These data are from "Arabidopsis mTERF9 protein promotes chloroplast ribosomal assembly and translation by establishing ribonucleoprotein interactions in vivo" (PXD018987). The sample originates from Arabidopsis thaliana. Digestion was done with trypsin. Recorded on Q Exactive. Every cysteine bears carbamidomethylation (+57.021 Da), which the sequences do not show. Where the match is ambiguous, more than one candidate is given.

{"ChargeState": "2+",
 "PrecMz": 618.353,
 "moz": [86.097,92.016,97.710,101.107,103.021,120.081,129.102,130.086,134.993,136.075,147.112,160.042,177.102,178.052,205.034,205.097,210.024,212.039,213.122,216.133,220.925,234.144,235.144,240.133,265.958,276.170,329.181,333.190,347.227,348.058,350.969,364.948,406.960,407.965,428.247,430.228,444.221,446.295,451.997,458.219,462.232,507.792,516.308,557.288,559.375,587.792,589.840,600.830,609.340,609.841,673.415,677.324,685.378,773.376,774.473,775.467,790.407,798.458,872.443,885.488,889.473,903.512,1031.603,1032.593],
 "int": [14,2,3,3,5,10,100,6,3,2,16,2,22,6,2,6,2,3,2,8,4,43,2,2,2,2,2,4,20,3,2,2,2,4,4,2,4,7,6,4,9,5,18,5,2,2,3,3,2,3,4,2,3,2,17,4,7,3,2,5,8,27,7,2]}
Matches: {"GFKETNLVISK": "99%"}
Modifications: none
Formula: C56H94N14O17
Intensity explained: 81%
Backbone bonds with an ion: 10 of 10
Protein: Large ribosomal subunit protein uL22c (rpl22, P56795)
Location: 73-83
Species: Arabidopsis thaliana
Assigned peaks: 129.10 -> y1-H2O+ | 234.14 -> y2+ | 903.51 -> y8+ | 177.10 -> a2+ | 347.23 -> y3+ | 516.31 -> y9++ | 774.47 -> y7+ | 147.11 -> y1+ | 86.10 -> immonium L/I | 120.08 -> immonium F | 462.23 -> b4+ | 889.47 -> b8+ | 216.13 -> y2-H2O+ | 1031.60 -> y9+ | 790.41 -> b7+ | 446.30 -> y4+ | 130.09 -> y1-NH3+ | 205.10 -> b2+ | 507.79 -> y9-NH3++ | 428.25 -> int TNLV | 444.22 -> b4-H2O+ | 673.42 -> y6+ | 333.19 -> b3+ | 458.22 -> int ETNL | 101.11 -> immonium K | 589.84 -> y10++ | 609.84 -> p-NH3++ | 872.44 -> b8-NH3+ | 773.38 -> b7-NH3+ | 329.18 -> int TNL | 609.34 -> p-H2O++ | 677.32 -> b6+ | 276.17 -> int FK | 559.38 -> y5+